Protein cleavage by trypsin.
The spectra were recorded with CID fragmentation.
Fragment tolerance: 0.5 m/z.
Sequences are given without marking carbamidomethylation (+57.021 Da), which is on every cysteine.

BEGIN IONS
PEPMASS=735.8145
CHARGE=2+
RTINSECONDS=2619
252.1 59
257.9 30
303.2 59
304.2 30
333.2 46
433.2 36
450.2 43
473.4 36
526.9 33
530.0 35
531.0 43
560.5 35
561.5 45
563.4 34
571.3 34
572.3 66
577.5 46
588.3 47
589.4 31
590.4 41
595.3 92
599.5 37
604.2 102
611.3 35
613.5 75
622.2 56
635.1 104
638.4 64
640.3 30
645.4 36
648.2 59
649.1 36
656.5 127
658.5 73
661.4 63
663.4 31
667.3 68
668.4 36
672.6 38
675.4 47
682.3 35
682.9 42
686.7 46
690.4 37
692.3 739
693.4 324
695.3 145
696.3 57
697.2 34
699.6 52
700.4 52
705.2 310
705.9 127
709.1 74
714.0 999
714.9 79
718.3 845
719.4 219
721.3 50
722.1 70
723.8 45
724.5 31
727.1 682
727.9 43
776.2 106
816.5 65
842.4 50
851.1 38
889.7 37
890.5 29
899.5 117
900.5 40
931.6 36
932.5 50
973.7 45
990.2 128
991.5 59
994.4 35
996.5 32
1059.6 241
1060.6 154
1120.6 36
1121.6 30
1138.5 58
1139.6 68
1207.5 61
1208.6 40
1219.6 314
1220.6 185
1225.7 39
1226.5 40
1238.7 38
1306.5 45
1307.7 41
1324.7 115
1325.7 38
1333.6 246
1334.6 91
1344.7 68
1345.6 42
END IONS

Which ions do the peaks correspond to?
b2 (252.1); y3 (333.2); y5-H2O (563.4); b4 (572.3); b5-H2O (611.3); y6 (638.4); y7 (695.3); y7 13C (696.3); precursor-H2O²⁺ (727.1); b6 (776.2); y8 (842.4); y9 (899.5); y9 13C (900.5); b9 (991.5); y10 (1059.6); y10 13C (1060.6); b10 (1138.5); b11-H2O (1207.5); y11 (1219.6); y11 13C (1220.6); b12-H2O (1306.5); b12 (1324.7); b12 13C (1325.7); y12 (1333.6); y12 13C (1334.6)

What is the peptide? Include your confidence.
HNCCGFGGTFSVK
Probability: 99%
Lower-ranked matches: n/a

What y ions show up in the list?
y3, y6, y7, y8, y9, y10, y11 and y12.